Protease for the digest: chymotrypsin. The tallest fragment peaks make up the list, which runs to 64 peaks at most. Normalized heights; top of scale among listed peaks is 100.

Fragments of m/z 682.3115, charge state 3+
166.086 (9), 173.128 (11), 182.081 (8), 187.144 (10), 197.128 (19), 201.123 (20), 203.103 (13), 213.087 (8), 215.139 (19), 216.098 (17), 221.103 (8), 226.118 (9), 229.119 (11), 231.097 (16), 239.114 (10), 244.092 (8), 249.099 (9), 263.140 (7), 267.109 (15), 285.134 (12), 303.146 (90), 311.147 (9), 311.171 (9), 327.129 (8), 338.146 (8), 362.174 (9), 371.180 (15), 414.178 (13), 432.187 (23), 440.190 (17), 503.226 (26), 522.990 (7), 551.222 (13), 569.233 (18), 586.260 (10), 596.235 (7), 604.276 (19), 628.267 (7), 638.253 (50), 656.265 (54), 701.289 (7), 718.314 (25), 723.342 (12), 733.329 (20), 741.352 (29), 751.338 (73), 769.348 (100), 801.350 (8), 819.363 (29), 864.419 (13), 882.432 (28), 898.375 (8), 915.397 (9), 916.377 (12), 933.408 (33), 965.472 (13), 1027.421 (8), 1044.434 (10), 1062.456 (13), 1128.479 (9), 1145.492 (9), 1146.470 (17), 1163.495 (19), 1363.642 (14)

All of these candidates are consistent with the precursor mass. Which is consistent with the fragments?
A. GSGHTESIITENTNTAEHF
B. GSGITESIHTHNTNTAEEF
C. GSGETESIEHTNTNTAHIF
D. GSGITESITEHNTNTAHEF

Option A: GSGHTESIITENTNTAEHF. A count of matched b and y ions gives 15 for A, 4 for B, 3 for C and 7 for D.

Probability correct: 99%
Peaks accounted for:
m/z 166.086: y1
m/z 303.146: y2
m/z 432.187: y3
m/z 503.226: y4
m/z 604.276: y5
m/z 718.314: y6
m/z 819.363: y7
m/z 933.408: y8
m/z 1062.456: y9
m/z 1163.495: y10
m/z 440.190: b5
m/z 569.233: b6
m/z 656.265: b7
m/z 769.348: b8
m/z 882.432: b9
m/z 285.134: y2-H2O
m/z 414.178: y3-H2O
m/z 586.260: y5-H2O
m/z 701.289: y6-NH3
m/z 801.350: y7-H2O
m/z 915.397: y8-H2O
m/z 916.377: y8-NH3
m/z 1044.434: y9-H2O
m/z 1145.492: y10-H2O
m/z 1146.470: y10-NH3
m/z 551.222: b6-H2O
m/z 638.253: b7-H2O
m/z 751.338: b8-H2O
m/z 864.419: b9-H2O
m/z 965.472: b10-H2O
m/z 628.267: a7
m/z 741.352: a8
m/z 173.128: SI-CO internal
m/z 187.144: IT-CO internal
m/z 197.128: IT-H2O internal
m/z 201.123: SI internal
m/z 203.103: TE-CO internal
m/z 213.087: TE-H2O internal
m/z 215.139: IT internal
m/z 216.098: NT internal
m/z 221.103: HT-H2O internal
m/z 231.097: TE internal
m/z 239.114: HT internal
m/z 244.092: EN internal
m/z 249.099: EH-H2O internal
m/z 267.109: EH internal
m/z 338.146: AEH internal